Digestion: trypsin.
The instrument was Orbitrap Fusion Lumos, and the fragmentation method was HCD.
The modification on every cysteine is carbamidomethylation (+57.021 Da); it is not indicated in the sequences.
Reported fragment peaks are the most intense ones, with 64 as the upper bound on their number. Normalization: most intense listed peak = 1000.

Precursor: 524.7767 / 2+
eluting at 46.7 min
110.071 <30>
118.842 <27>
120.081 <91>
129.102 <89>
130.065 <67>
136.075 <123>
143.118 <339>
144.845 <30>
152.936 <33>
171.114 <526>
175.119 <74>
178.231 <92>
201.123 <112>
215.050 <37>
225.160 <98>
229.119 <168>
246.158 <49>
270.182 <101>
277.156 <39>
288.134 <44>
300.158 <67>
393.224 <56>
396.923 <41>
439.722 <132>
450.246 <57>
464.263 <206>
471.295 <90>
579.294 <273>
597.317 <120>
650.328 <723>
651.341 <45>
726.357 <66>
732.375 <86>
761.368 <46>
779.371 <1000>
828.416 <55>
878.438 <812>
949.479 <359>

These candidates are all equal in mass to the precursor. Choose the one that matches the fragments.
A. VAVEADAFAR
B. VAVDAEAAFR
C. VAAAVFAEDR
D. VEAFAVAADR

Final answer: A, VAVEADAFAR. Matched ions (b and y): 12 for A, 9 for B, 5 for C and 4 for D.

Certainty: 0.99
Assignments: 120.081 Imm-F; 143.118 a2+; 171.114 b2+; 175.119 y1+; 201.123 int VE-CO; 229.119 int VE; 246.158 y2+; 270.182 b3+; 300.158 int AVE; 393.224 y3+; 439.722 y8++; 464.263 y4+; 579.294 y5+; 650.328 y6+; 761.368 y7-H2O+; 779.371 y7+; 878.438 y8+; 949.479 y9+